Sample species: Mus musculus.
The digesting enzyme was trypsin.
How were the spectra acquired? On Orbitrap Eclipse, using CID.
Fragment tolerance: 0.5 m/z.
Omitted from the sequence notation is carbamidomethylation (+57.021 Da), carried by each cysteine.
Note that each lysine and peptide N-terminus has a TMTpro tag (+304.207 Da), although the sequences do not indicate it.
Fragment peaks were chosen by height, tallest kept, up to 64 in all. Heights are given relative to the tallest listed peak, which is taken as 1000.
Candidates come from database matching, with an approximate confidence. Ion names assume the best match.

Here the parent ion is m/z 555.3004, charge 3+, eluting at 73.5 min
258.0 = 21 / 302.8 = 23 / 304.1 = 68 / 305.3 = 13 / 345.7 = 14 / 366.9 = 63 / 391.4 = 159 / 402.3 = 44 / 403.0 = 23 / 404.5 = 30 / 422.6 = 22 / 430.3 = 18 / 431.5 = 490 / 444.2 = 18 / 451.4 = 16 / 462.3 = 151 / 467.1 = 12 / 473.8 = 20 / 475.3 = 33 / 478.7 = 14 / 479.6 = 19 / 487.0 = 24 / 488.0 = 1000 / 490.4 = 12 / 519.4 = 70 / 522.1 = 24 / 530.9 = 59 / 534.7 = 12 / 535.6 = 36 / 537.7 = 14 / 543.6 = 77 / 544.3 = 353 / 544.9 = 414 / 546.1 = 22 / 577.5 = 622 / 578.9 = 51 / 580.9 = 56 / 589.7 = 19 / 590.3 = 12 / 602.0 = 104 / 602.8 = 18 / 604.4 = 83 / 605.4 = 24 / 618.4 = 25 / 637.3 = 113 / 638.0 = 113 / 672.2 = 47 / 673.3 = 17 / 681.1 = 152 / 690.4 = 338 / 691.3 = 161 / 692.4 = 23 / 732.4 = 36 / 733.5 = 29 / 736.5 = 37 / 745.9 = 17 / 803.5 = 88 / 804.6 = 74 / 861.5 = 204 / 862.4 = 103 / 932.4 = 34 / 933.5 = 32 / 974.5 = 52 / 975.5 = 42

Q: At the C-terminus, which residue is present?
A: R, that is, arginine.

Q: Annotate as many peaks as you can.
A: y(2) (304.1) | y(3) (391.4) | y(7)^2 (402.3) | b(5)^2 (431.5) | y(4) (462.3) | b(2) (475.3) | b(6)^2 (488.0) | y(9)^2 (530.9) | b(7)^2 (544.3) | b(8)^2 (602.0) | b(3) (604.4) | b(3) iso1 (605.4) | b(9)^2 (637.3) | b(10)^2 (681.1) | y(6) (690.4) | y(6) iso1 (691.3) | b(4) (732.4) | y(7) (803.5) | b(5) (861.5) | b(5) iso1 (862.4) | y(8) (932.4) | b(6) (974.5)

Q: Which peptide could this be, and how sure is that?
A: VAEQELLDASER, near certain, 99%

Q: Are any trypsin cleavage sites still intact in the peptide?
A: Zero missed sites.

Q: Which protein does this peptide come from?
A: Myosin-4 (Myh4, Q5SX39), residues 1705 to 1716.

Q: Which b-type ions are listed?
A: b2, b3, b4, b5, b6, b7, b8, b9 and b10.

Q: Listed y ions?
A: y2, y3, y4, y6, y7, y8 and y9.